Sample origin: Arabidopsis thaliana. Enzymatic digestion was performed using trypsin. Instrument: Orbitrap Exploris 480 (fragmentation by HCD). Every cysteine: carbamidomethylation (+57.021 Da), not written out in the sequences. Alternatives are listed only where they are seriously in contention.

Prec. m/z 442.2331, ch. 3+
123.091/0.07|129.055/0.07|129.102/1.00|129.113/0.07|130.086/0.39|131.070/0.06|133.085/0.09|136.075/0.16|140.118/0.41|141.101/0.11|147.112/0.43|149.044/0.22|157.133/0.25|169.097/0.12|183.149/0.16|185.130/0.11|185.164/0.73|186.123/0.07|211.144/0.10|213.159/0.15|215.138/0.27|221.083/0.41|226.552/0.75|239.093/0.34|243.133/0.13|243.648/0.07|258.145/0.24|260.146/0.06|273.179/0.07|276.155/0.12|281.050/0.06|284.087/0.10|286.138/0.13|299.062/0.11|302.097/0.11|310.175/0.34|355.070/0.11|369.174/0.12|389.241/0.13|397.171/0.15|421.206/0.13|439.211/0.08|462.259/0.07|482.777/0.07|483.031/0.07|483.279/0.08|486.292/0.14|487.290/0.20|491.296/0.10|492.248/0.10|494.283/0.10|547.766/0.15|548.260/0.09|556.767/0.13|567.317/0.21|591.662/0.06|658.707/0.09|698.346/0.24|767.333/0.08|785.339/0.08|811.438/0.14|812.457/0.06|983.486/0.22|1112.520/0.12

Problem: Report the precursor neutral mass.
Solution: It is 1323.677 Da, since (m/z − 1.00728) × 3 gives that value.

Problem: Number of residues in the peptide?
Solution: Length: 11 residues.

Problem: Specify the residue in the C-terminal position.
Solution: Lysine, written K.

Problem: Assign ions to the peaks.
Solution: {"129.10": "y1-H2O", "130.09": "y1-NH3", "136.08": "imm(Y)", "147.11": "y1", "185.16": "a2", "213.16": "b2", "284.09": "internal EGD-H2O", "286.14": "internal GDL", "302.10": "internal EGD", "310.18": "y2", "421.21": "y3-H2O", "439.21": "y3", "492.25": "y8++", "547.77": "y9-H2O++", "548.26": "y9-NH3++", "556.77": "y9++", "567.32": "y4", "698.35": "y5", "811.44": "y6", "983.49": "y8", "1112.52": "y9"}

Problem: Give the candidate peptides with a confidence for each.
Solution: VIEGDLMKEYK (95%)

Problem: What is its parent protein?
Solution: MLP-like protein 28 (MLP28, Q9SSK9), residues 106 to 116 (shared; other genes: 8).